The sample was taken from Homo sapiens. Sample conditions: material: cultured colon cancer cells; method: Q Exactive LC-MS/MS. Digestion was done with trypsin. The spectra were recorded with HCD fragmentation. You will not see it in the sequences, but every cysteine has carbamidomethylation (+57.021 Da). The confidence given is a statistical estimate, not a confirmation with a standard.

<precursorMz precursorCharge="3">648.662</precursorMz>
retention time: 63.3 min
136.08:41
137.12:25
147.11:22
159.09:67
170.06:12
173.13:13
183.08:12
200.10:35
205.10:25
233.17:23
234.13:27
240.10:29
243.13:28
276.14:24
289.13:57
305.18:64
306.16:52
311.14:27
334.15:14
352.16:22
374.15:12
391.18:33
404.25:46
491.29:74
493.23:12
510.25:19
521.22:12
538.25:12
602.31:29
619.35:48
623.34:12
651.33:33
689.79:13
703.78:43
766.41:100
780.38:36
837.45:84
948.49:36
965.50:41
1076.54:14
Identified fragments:
* 147.11 = y1 +K
* 305.18 = y3 +GT
* 404.25 = y4 +V
* 491.29 = y5 +S
* 619.35 = y6 +Q
* 766.41 = y7 +F
* 837.45 = y8 +A
* 965.50 = y9 +Q
* 334.15 = b2 +WF
* 391.18 = b3 +G
* 538.25 = b4 +F
* 651.33 = b5 +L
* 780.38 = b6 +E
* 602.31 = y6-NH3
* 948.49 = y9-NH3
* 1076.54 = y10-NH3
* 306.16 = a2
* 510.25 = a4
* 623.34 = a5
* 200.10 = internal AQ
* 205.10 = internal FG
* 243.13 = internal LE
* 276.14 = internal FQ
* 352.16 = internal FGF
* 159.09 = imm. W
Rank 1: WFGFLEAQQAFQSVGTK (confidence 99%)
PTMs: none; Elemental formula: C92H130N22O25; Theoretical neutral mass: 1942.9577 Da; Share of listed intensity explained: 73%; Backbone bonds with an ion: 13 of 16; Observed mass: 1942.964 Da; Order not shown by the fragments: W1-F2, A7-Q8, G15-T16